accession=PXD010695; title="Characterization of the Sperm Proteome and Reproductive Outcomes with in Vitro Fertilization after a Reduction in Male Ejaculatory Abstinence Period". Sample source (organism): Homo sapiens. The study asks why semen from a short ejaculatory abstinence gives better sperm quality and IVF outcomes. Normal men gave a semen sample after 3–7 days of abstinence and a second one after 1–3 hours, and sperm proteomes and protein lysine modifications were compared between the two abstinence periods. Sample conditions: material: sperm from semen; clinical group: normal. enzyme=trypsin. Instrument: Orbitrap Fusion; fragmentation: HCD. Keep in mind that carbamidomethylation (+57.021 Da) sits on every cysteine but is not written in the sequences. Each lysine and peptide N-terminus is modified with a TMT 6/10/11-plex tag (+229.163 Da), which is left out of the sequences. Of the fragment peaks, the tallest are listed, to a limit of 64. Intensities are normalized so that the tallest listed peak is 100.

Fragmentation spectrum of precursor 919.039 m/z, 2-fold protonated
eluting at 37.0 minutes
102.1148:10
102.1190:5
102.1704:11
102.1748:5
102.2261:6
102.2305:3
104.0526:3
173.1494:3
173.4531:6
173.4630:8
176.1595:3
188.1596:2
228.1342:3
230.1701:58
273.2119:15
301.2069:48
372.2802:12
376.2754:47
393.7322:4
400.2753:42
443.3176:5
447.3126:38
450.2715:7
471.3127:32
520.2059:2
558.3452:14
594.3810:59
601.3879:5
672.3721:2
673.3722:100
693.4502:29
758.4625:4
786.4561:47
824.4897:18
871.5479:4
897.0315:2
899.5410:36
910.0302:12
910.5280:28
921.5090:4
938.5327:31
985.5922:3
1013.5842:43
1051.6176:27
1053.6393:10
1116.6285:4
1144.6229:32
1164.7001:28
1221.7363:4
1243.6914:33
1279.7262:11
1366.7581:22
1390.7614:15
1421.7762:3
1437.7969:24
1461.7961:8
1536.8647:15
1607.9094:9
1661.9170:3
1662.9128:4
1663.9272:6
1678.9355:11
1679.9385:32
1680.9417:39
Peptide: AVASDILNMVFAK
Chance of being right: 0.99
Mods: only the fixed ones; Formula: C78[13C]8H143N17[15N]2O22S; Calculated monoisotopic mass: 1836.0585 Da; Cleavages seen: 12 of 12; From protein: Fibrous sheath-interacting protein 2 (FSIP2, Q5CZC0); Location: 1580-1592; Protein's organism: Homo sapiens
What each peak is: 104.0526 (imm. M), 228.1342 (internal-LN), 230.1701 (tag ion), 273.2119 (a1), 301.2069 (b1), 372.2802 (a2), 376.2754 (y1), 400.2753 (b2), 443.3176 (a3), 447.3126 (y2), 471.3127 (b3), 558.3452 (b4), 594.3810 (y3), 673.3722 (b5), 693.4502 (y4), 758.4625 (a6), 786.4561 (b6), 824.4897 (y5), 871.5479 (a7), 899.5410 (b7), 910.0302 (p-H2O++), 910.5280 (p-NH3++), 921.5090 (y6-NH3), 938.5327 (y6), 985.5922 (a8), 1013.5842 (b8), 1051.6176 (y7), 1116.6285 (a9), 1144.6229 (b9), 1164.7001 (y8), 1243.6914 (b10), 1279.7262 (y9), 1366.7581 (y10), 1390.7614 (b11), 1437.7969 (y11), 1461.7961 (b12), 1536.8647 (y12)